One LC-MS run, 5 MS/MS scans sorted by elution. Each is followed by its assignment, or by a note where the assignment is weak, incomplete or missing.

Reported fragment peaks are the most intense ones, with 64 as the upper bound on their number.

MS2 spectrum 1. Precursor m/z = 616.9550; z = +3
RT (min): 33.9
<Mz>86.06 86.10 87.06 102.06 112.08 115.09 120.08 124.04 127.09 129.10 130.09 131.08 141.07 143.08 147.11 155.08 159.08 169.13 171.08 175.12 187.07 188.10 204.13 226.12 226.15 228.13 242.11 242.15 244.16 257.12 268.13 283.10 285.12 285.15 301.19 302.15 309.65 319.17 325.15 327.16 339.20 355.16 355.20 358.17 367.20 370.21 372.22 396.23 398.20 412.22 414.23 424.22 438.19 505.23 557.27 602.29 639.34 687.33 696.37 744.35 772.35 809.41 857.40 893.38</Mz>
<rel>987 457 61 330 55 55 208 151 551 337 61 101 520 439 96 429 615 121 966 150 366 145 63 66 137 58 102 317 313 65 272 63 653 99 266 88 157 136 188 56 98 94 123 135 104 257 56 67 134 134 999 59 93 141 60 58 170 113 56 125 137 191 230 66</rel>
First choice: GPP[+15.9949]GPM[+15.9949]GPP[+15.9949]GLAGPP[+15.9949]GESGR
P(correct): 20%
Alternatives: GPP[+15.9949]GP[+15.9949]MGPP[+15.9949]GLAGPP[+15.9949]GESGR (15%); GPP[+15.9949]GPMGP[+15.9949]P[+15.9949]GLAGPP[+15.9949]GESGR (10%); GPP[+15.9949]GPM[+15.9949]GPP[+15.9949]GLAGP[+15.9949]PGESGR (5%)
Assigned peaks, assuming the first: 86.10 immonium L/I, 102.06 immonium E, 127.09 a(2), 155.08 b(2), 175.12 y(1), 226.12 AGP internal, 242.15 GLA internal, 268.13 b(3), 302.15 y(3)-NH3, 309.65 y(6)++, 319.17 y(3), 325.15 b(4), 339.20 LAGP internal, 355.20 P[+15.9949]GLA internal, 358.17 y(7)++, 412.22 P[+15.9949]GLAG internal, 505.23 y(5), 772.35 y(8), 893.38 b(10)

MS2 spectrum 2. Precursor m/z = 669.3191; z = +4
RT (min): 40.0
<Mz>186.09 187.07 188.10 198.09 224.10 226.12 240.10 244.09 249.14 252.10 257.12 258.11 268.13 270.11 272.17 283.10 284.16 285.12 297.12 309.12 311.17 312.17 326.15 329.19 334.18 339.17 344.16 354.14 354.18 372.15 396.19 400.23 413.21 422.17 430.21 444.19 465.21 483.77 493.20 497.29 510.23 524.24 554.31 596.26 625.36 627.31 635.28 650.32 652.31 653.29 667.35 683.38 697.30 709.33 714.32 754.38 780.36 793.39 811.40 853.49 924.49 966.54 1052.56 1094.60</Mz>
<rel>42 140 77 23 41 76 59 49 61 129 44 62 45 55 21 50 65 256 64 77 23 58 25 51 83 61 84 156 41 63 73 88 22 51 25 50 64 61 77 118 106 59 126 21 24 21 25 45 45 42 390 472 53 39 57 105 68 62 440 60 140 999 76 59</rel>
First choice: GFPGNP[+15.9949]GAP[+15.9949]GSP[+15.9949]GPAGQQGAIGSP[+15.9949]GPAGPR
P(correct): 15%
Alternatives: GFP[+15.9949]GNPGAP[+15.9949]GSP[+15.9949]GPAGQQGAIGSP[+15.9949]GPAGPR (15%)
Assigned peaks, assuming the first: 226.12 GPA internal, 240.10 P[+15.9949]GS-H2O internal, 249.14 y(5)++, 257.12 AGQ internal, 258.11 P[+15.9949]GS internal, 268.13 P[+15.9949]GP internal, 272.17 y(2), 285.12 GNP[+15.9949] internal, 312.17 y(3)-NH3, 329.19 y(3), 334.18 y(7)++, 339.17 P[+15.9949]GPA internal, 354.18 PAGQ internal, 396.19 P[+15.9949]GPAG internal, 400.23 y(4), 497.29 y(5), 510.23 PGNP[+15.9949]GA internal, 524.24 P[+15.9949]GPAGQ internal, 554.31 y(6), 650.32 y(7)-NH3, 667.35 y(7), 697.30 b(8)-NH3, 714.32 b(8), 754.38 y(8), 793.39 y(9)-H2O, 811.40 y(9), 924.49 y(10), 1052.56 y(12)

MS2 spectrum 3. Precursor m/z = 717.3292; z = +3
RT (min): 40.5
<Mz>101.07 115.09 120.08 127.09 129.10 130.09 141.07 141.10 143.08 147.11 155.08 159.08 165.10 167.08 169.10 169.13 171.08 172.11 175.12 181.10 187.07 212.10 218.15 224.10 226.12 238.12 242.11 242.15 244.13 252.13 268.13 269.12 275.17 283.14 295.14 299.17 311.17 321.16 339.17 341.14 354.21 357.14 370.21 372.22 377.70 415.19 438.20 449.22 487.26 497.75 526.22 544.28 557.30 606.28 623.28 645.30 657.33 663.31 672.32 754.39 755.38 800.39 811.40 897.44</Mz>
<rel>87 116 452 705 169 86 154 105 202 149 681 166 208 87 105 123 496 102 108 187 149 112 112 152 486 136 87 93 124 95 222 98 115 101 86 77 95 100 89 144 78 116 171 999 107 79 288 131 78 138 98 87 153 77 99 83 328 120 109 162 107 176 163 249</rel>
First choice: GEP[+15.9949]GP[+15.9949]P[+15.9949]GP[+15.9949]AGFAGPPGADGQPGAK
P(correct): 30%
Alternatives: none in contention
Assigned peaks: 101.07 immonium Q, 120.08 immonium F, 129.10 y(1)-H2O, 130.09 y(1)-NH3, 147.11 y(1), 159.08 a(2), 187.07 b(2), 218.15 y(2), 226.12 AGP internal, 242.11 GP[+15.9949]A internal, 252.13 GPP internal, 275.17 y(3), 283.14 GQP internal, 341.14 GP[+15.9949]P[+15.9949]G internal, 354.21 y(4)-H2O, 357.14 b(4), 372.22 y(4), 438.20 PPGAD internal, 449.22 y(10)++, 497.75 y(11)++, 526.22 PGADGQ internal, 557.30 y(6), 800.39 y(9), 897.44 y(10)

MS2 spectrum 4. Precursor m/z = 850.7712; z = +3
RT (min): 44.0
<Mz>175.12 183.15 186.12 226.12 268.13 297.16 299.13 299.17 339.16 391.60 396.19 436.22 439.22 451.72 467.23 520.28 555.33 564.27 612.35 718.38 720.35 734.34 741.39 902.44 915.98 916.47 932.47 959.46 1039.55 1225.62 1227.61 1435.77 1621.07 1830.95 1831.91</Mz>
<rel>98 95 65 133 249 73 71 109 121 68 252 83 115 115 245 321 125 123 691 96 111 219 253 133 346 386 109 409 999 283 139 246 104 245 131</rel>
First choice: VGPP[+15.9949]GPAGAP[+15.9949]GPAGPLGEP[+15.9949]GKEGPP[+15.9949]GLR
P(correct): 30%
Alternatives: none in contention
Assigned peaks: 175.12 y(1), 186.12 GK internal, 226.12 GPA internal, 268.13 GPP[+15.9949] internal, 297.16 PAGA internal, 299.13 GAP[+15.9949]G internal, 299.17 P[+15.9949]GK internal, 339.16 P[+15.9949]GPA internal, 396.19 P[+15.9949]GPAG internal, 436.22 PP[+15.9949]GPA internal, 467.23 P[+15.9949]GPAGA internal, 520.28 y(10)++, 555.33 y(5), 612.35 y(6), 718.38 y(14)++, 720.35 b(9), 741.39 y(7), 915.98 y(19)++, 1039.55 y(10), 1225.62 y(12), 1435.77 y(14), 1830.95 y(19)

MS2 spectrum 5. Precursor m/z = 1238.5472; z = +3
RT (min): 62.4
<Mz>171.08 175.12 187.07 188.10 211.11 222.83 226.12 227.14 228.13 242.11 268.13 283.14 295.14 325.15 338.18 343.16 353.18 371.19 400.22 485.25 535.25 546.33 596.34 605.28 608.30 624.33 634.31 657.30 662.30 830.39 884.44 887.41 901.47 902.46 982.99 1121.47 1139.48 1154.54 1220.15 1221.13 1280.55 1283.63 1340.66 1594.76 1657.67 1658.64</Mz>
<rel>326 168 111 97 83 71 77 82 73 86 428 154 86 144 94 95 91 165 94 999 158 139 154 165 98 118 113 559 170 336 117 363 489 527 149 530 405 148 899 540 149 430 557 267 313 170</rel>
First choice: GPQGHQGPAGPP[+15.9949]GP[+15.9949]P[+15.9949]GPPGPPGVSGGGYDFGYDGDFYR
P(correct): 10%
Alternatives: GPQGHQGPAGP[+15.9949]PGPP[+15.9949]GPP[+15.9949]GPPGVSGGGYDFGYDGDFYR (10%); GPQGHQGPAGP[+15.9949]PGPP[+15.9949]GPPGPP[+15.9949]GVSGGGYDFGYDGDFYR (10%)
Assigned peaks, assuming the first: 171.08 P[+15.9949]G internal, 175.12 y(1), 211.11 PP[+15.9949] internal, 226.12 PQ internal, 268.13 GPP[+15.9949] internal, 283.14 b(3), 325.15 GPP[+15.9949]G internal, 338.18 y(2), 485.25 y(3), 535.25 P[+15.9949]P[+15.9949]GPPG internal, 605.28 b(6), 634.31 a(7), 657.30 y(5), 662.30 b(7), 830.39 b(9), 887.41 b(10), 1121.47 y(9)-H2O, 1139.48 y(9), 1154.54 b(13), 1280.55 y(25)++, 1657.67 y(15)-H2O, 1658.64 y(15)-NH3

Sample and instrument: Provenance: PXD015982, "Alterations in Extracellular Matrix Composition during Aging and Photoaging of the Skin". Organism(s): Homo sapiens. The study examines how intrinsic aging and photoaging change the proteomic composition of the human dermal extracellular matrix. Skin from six donors in two groups (likely young and aged) was sampled at the hip, the inner arm (sun-protected) and the forearm (sun-exposed). Each sample was split into sequential cellular, soluble ECM and insoluble ECM fractions, which were analysed separately. Cryo-milled skin was extracted step-wise into a cellular fraction (NaCl/CHAPS), a soluble ECM fraction (chaotrope) and an insoluble ECM fraction (CNBr digest). Each fraction was digested by FASP with trypsin and analysed by nanoLC C18 120-min gradient on an LTQ Orbitrap Velos with top-20 CID. Digest: trypsin. Which instrument? LTQ Orbitrap Velos.